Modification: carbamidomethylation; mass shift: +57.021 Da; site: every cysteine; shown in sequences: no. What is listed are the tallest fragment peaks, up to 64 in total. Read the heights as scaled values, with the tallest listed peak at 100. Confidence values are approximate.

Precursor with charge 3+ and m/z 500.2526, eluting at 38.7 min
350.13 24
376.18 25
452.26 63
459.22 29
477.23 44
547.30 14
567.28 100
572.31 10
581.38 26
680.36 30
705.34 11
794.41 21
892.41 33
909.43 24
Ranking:
1. LFDTIDNLDYAAK (prob. 99%)
Modifications: none
Formula: C68H103N15O23
Monoisotopic mass: 1497.7351 Da
Precursor neutral mass: 1497.736 Da
Fragment annotation: {"567.28": "y5", "452.26": "y4", "477.23": "b4", "892.41": "y8-NH3", "680.36": "y6", "459.22": "b4-H2O", "376.18": "b3", "909.43": "y8", "794.41": "y7", "705.34": "b6", "572.31": "b5-H2O"}

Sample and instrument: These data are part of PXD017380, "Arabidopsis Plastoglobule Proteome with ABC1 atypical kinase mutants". Sample source (organism): Arabidopsis thaliana. The sample: strain: Col-0; time: 2.5 weeks growth; medium: soil, 16 hour photoperiod. Peptides were generated by digestion with trypsin. Which instrument? Q Exactive.